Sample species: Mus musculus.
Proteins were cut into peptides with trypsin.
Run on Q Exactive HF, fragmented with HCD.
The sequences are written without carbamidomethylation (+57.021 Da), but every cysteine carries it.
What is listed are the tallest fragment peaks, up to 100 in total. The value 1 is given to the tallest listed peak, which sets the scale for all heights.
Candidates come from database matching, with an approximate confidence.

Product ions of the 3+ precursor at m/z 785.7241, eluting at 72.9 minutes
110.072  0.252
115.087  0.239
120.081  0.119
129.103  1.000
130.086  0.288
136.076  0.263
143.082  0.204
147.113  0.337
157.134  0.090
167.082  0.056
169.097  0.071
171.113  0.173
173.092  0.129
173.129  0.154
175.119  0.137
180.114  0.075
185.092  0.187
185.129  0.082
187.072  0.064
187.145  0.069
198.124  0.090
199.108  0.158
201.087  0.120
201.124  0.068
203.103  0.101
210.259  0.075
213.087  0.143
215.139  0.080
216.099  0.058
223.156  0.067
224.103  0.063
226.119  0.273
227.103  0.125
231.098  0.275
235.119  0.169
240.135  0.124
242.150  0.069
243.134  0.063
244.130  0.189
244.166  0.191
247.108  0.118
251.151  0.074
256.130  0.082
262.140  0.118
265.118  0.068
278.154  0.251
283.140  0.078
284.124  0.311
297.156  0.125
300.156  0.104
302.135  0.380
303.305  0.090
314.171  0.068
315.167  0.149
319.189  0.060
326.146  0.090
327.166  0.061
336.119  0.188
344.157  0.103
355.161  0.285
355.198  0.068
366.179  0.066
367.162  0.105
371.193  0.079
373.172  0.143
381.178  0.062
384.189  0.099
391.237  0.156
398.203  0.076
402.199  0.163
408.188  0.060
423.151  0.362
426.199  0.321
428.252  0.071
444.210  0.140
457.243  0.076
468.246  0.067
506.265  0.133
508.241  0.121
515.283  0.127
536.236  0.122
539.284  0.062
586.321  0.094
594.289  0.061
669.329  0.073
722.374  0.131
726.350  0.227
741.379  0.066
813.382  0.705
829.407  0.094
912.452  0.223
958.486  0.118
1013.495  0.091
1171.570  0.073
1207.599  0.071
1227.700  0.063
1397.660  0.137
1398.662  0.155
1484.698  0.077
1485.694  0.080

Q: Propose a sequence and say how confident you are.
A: AATEALGEKSPEGTTVSGYDIMK
Chance of being right: 0.99

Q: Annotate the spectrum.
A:
115.087 a2
129.103 y1-H2O
130.086 y1-NH3
136.076 Imm-Y
143.082 b2
147.113 y1
226.119 b3-H2O
242.150 ALG internal
244.130 b3
278.154 y2
284.124 PEG internal
297.156 GEK-H2O internal
300.156 LGE internal
302.135 ATE internal
314.171 EAL internal
315.167 GEK internal
336.119 GYD internal
355.161 b4-H2O
371.193 EALG internal
373.172 b4
391.237 y3
402.199 GEKS internal
423.151 SGYD internal
426.199 b5-H2O
428.252 LGEK internal
444.210 b5
506.265 y4
539.284 b6-H2O
669.329 y5
726.350 y6
813.382 y7
912.452 y8
958.486 b10
1013.495 y9
1171.570 y11
1397.660 y13
1398.662 y13+i
1484.698 y14
1485.694 y14+i

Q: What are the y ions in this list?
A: y1, y2, y3, y4, y5, y6, y7, y8, y9, y11, y13 and y14.